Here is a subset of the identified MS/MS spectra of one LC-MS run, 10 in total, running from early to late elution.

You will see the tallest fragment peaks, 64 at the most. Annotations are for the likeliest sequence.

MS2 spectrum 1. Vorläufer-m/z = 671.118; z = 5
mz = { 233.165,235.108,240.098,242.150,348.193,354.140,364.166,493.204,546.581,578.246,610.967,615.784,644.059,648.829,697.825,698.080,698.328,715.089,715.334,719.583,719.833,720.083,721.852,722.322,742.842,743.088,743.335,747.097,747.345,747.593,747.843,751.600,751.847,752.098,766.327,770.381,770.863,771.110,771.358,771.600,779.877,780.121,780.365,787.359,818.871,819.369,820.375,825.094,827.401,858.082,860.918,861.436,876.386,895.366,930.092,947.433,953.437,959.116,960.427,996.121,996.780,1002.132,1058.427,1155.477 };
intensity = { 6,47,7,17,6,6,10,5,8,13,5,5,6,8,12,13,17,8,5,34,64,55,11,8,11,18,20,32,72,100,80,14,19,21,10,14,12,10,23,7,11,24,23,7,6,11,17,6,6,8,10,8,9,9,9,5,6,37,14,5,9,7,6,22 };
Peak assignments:
364.166	y3 +C[Carbamidomethyl]GK
493.204	y4 +E
766.327	y6 +C[Carbamidomethyl]L
895.366	y7 +E
1058.427	y8 +Y
1155.477	y9 +P
578.246	y9(2+)
698.328	y17(3+)
820.375	y20(3+) +TQH
858.082	y21(3+) +L
930.092	y23(3+) +SE
959.116	y24(3+) +S
235.108	b2 +SF
348.193	b3 +I
953.437	b24(3+)
Proposed peptides:
1. SFIQSSELTQHQRTHTGEKPYEC[Carbamidomethyl]LEC[Carbamidomethyl]GK via the M+1 peak [highly likely]

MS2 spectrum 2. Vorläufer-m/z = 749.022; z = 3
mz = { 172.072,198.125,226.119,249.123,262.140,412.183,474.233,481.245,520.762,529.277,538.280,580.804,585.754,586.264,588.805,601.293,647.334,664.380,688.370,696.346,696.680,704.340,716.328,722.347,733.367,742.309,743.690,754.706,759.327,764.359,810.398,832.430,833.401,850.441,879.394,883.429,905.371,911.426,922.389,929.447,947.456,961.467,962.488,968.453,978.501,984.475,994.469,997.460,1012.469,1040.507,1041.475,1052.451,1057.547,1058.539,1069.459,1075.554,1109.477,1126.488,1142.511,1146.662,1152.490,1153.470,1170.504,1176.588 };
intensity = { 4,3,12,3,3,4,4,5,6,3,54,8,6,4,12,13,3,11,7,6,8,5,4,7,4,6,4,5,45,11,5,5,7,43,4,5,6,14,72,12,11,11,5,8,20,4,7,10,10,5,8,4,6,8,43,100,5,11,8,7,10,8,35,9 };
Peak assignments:
262.140	y2 +DK
664.380	y5 +FRV
850.441	y7 +GE
978.501	y8 +Q
1075.554	y9 +P
538.280	y9(2+)
588.805	y10(2+) +T
696.346	y17(3+)
759.327	b6
922.389	b7 +Y
1069.459	b8 +F
1170.504	b9 +T
585.754	b9(2+)
832.430	y7-H2O
961.467	y8-NH3
481.245	y8-NH3(2+)
1057.547	y9-H2O
529.277	y9-H2O(2+)
905.371	b7-NH3
1152.490	b9-H2O
1153.470	b9-NH3
1142.511	a9
198.125	PQ-CO internal
226.119	PQ internal
249.123	FT internal
412.183	PQGE internal
474.233	FTPQ internal
696.680	y17(3+) isotope
Proposed peptides:
1. [Carbamyl]-DIRESDYFTPQGEFRVDK [highly likely]

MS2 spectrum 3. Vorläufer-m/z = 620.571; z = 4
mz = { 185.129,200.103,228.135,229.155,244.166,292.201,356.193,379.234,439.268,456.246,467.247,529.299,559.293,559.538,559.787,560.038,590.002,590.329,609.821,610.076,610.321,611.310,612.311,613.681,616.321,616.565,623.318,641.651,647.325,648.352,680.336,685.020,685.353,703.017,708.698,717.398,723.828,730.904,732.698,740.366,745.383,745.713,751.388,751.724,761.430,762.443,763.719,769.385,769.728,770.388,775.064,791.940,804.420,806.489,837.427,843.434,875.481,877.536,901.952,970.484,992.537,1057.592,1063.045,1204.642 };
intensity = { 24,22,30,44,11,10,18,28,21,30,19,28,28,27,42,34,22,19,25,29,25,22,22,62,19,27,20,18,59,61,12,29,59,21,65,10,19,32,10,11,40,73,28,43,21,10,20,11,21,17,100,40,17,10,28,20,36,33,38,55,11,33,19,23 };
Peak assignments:
806.489	y6
439.268	y7(2+) +A
837.427	y13(2+)
901.952	y14(2+) +E
970.484	y15(2+) +H
647.325	y15(3+)
685.020	y16(3+) +L
708.698	y17(3+) +A
751.388	y18(3+) +Q
775.064	y19(3+) +A
228.135	b2 +[Carbamyl]-LA
356.193	b3 +Q
685.353	y11-NH3(2+)
616.321	precursor-NH3(4+)
751.724	y18(3+) isotope
Proposed peptides:
1. [Carbamyl]-LAQALHEMREQHDAQVRLYK [almost certain]

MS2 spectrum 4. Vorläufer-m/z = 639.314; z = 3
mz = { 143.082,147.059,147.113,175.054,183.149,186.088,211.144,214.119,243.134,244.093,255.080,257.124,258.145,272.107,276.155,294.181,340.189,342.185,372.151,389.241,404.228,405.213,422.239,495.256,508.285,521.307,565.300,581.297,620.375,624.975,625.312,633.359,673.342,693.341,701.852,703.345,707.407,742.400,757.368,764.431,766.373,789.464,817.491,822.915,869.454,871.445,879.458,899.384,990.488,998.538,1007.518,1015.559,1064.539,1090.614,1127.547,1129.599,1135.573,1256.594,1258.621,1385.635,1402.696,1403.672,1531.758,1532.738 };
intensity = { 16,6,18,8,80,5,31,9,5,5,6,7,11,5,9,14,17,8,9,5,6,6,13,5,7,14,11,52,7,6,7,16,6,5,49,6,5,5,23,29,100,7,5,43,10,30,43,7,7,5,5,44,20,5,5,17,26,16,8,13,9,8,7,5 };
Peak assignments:
147.113	y1 +K
276.155	y2 +E
389.241	y3 +L
633.359	y5 +PF
789.464	y6 +R
1015.559	y8 +PE
508.285	y8(2+)
1129.599	y9 +N
565.300	y9(2+)
673.342	y11(2+) +SE
1402.696	y12 +G
701.852	y12(2+)
766.373	y13(2+) +E
822.915	y14(2+) +I
871.445	y15(2+) +P
581.297	y15(3+)
175.054	b1 +[Carbamyl]-M
272.107	b2 +P
258.145	y2-H2O
998.538	y8-NH3
693.341	y12-NH3(2+)
757.368	y13-H2O(2+)
147.059	a1
183.149	PI-CO internal
211.144	PI internal
243.134	IE internal
244.093	EN internal
340.189	PIE internal
Proposed peptides:
1. [Carbamyl]-MPIEGSENPERPFLEK [almost certain]

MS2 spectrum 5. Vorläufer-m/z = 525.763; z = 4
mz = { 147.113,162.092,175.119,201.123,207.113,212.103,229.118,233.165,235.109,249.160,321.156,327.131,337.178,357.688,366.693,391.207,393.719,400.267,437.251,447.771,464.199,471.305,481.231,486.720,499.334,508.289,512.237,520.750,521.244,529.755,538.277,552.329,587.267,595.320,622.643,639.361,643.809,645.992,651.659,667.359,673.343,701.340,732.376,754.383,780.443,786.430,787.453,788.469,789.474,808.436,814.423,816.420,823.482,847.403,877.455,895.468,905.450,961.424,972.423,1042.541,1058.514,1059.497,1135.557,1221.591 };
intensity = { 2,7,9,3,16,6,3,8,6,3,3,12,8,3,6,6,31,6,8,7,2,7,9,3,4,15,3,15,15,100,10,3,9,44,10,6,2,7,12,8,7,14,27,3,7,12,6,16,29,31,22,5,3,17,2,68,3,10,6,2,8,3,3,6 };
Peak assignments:
175.119	y1 +R
437.251	y3 +VY
508.289	y4 +A
595.320	y5 +S
732.376	y6 +H
366.693	y6(2+)
847.403	y7 +D
481.231	y8(2+) +N
321.156	y8(3+)
529.755	y9(2+) +P
587.267	y10(2+) +D
643.809	y11(2+) +L
622.643	y15(3+)
651.659	y16(3+) +S
235.109	b2 +FS
538.277	b4 +FR
701.340	b5 +Y
814.423	b6 +I
1042.541	b8 +LD
357.688	y6-H2O(2+)
520.750	y9-H2O(2+)
521.244	b4-NH3
207.113	a2
673.343	a5
786.430	a6
201.123	LD-CO internal
212.103	PN internal
229.118	LD internal
327.131	DPN internal
391.207	SFR internal
Proposed peptides:
1. FSFRYILDPNDHSAVYR [almost certain]

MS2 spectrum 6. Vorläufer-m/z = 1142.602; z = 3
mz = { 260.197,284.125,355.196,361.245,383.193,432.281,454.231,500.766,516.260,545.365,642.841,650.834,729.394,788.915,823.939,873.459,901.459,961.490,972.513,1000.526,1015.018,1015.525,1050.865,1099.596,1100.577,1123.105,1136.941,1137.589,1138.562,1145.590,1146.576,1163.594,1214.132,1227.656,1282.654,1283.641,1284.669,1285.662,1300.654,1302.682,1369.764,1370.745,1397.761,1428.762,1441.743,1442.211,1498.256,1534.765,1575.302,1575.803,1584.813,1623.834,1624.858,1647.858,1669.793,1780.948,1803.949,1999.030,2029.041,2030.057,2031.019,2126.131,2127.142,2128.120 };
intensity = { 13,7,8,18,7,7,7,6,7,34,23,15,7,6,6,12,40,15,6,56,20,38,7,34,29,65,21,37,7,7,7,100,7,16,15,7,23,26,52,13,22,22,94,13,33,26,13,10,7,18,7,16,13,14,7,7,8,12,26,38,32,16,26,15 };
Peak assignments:
260.197	y2 +LK
361.245	y3 +T
432.281	y4 +A
545.365	y5 +L
1163.594	y10
1300.654	y11 +H
650.834	y11(2+)
1428.762	y12 +K
1575.803	y13 +F
823.939	y14(2+) +A
873.459	y15(2+) +V
2029.041	y18 +PEG
1015.018	y18(2+)
1647.858	y30(2+)
516.260	b4
901.459	b8
1000.526	b9 +V
500.766	b9(2+)
1099.596	b10 +V
1227.656	b11 +Q
1284.669	b12 +G
642.841	b12(2+)
1397.761	b13 +L
1623.834	b15 +PE
2126.131	b20
1145.590	y10-H2O
1146.576	y10-NH3
1282.654	y11-H2O
1283.641	y11-NH3
1123.105	b21-H2O(2+)
1575.302	b29-NH3(2+)
1369.764	a13
1136.941	precursor-NH3(3+)
284.125	PEG internal
383.193	PEGV internal
454.231	PEGVA internal
1015.525	y18(2+) isotope
1285.662	b12 isotope
2030.057	y18 isotope
2127.142	b20 isotope
Proposed peptides:
1. MLRDQSAVVVQGLPEGVAFKHPENYDLATLK [almost certain]

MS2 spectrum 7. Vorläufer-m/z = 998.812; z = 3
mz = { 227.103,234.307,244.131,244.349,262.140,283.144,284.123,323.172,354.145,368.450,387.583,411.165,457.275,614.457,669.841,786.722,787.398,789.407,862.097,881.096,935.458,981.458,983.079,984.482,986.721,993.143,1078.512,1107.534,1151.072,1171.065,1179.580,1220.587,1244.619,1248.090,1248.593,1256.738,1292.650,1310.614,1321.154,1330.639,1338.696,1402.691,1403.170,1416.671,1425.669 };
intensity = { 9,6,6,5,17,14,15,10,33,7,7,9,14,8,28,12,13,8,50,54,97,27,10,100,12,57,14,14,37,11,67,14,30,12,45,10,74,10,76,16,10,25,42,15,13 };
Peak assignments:
262.140	y2 +DK
1338.696	y12
669.841	y12(2+)
1151.072	y21(2+)
1179.580	y22(2+) +G
1292.650	y24(2+) +PE
862.097	y24(3+)
1321.154	y25(2+) +G
881.096	y25(3+)
1402.691	y26(2+) +Y
935.458	y26(3+)
354.145	b2 +[Carbamyl]-FY
411.165	b3 +G
1310.614	b24(2+)
244.131	y2-H2O
1171.065	y22-NH3(2+)
993.143	precursor-NH3(3+)
284.123	GPE internal
Proposed peptides:
1. [Carbamyl]-FYGPEGPYGVFAGRDASRGLATFC[Carbamidomethyl]LDK [highly likely]

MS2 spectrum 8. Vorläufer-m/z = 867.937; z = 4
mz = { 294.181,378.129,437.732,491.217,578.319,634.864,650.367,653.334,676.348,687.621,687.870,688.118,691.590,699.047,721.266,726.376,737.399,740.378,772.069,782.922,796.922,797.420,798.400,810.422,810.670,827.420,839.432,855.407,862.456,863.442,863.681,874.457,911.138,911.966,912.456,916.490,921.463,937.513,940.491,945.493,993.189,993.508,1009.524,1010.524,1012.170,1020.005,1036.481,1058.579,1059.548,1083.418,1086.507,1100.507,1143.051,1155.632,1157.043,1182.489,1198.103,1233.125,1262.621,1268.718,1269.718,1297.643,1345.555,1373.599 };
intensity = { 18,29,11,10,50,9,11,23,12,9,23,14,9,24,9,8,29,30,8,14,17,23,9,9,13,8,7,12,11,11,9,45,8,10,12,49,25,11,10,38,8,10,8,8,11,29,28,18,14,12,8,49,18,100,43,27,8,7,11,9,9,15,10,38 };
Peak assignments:
294.181	y2 +FK
650.367	y5 +GWL
737.399	y6 +S
874.457	y7 +H
437.732	y7(2+)
945.493	y8 +A
1058.579	y9 +L
1155.632	y10 +P
578.319	y10(2+)
1268.718	y11 +L
634.864	y11(2+)
699.047	y18(3+)
916.490	y24(3+)
378.129	b3 +DDF
491.217	b4 +L
721.266	b6 +DD
1373.599	b12
1036.481	b18(2+)
1100.507	b19(2+) +Q
1157.043	b20(2+) +L
1297.643	b23(2+) +PLA
653.334	PGLRND internal
1269.718	y11 isotope
Proposed peptides:
1. DDFLDDPGLRNDTRNMPVQLPLAHSGWLFK via the M+1 peak [highly likely]

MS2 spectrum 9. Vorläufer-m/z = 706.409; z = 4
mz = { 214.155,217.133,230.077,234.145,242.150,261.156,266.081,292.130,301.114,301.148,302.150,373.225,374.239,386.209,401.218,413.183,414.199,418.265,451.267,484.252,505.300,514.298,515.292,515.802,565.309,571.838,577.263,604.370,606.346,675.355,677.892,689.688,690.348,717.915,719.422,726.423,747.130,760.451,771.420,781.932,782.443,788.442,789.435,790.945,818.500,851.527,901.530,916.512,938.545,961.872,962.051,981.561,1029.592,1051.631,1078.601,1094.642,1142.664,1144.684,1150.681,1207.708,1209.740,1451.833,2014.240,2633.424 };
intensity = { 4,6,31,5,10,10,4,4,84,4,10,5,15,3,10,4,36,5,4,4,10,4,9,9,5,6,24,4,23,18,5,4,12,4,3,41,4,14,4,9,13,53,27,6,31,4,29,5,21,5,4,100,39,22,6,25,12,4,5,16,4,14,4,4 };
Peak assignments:
261.156	y2 +NK
374.239	y3 +L
938.545	y8
1051.631	y9 +I
1150.681	y10 +V
1207.708	y11 +G
604.370	y11(2+)
677.892	y12(2+) +F
1451.833	y13 +P
726.423	y13(2+)
790.945	y14(2+) +E
675.355	b5
788.442	b6 +L
901.530	b7 +L
451.267	b7(2+)
1029.592	b8 +Q
515.292	b8(2+)
1142.664	b9 +L
571.838	b9(2+)
717.915	y13-NH3(2+)
781.932	y14-H2O(2+)
782.443	y14-NH3(2+)
771.420	b6-NH3
386.209	b6-NH3(2+)
760.451	a6
302.150	PFG internal
401.218	PFGV internal
Proposed peptides:
1. NLRYQLLQLVEPFGVISNHLILNK via the M+1 peak [highly likely]

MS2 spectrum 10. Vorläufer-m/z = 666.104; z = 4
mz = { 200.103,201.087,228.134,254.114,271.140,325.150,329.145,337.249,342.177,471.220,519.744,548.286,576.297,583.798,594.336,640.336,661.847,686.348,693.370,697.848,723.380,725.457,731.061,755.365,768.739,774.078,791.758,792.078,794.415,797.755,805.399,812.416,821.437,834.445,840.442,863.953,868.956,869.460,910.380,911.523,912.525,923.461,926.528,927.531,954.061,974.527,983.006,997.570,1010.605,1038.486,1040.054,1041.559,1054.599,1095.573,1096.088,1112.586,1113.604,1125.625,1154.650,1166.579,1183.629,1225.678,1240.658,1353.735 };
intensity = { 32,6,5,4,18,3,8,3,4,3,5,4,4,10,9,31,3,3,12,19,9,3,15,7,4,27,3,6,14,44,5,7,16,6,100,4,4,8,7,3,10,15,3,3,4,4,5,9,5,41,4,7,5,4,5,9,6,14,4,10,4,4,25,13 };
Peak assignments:
594.336	y4
723.380	y5 +E
794.415	y6 +A
923.461	y7 +E
1038.486	y8 +D
519.744	y8(2+)
1166.579	y9 +K
583.798	y9(2+)
640.336	y10(2+) +L
697.848	y11(2+) +D
755.365	y12(2+) +D
983.006	y16(2+)
693.370	y17(3+) +I
1096.088	y18(2+) +I
731.061	y18(3+)
774.078	y19(3+) +E
797.755	y20(3+) +A
821.437	y21(3+) +A
840.442	y22(3+) +G
200.103	b2 +[Carbamyl]-VG
271.140	b3 +A
342.177	b4 +A
471.220	b5 +E
661.847	precursor-NH3(4+)
201.087	AE internal
329.145	AEQ internal
Proposed peptides:
1. [Carbamyl]-VGAAEIISRIVDDLKDEAEQYRK [almost certain]

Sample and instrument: Derived from Homo sapiens. Sample details: strain: U2OS; treatment: untreated; time: 0 h; extract: His10-SUMO-2 conjugate purification (denaturing). Proteins were subjected to digestion with trypsin. MS2 fragmentation method: HCD.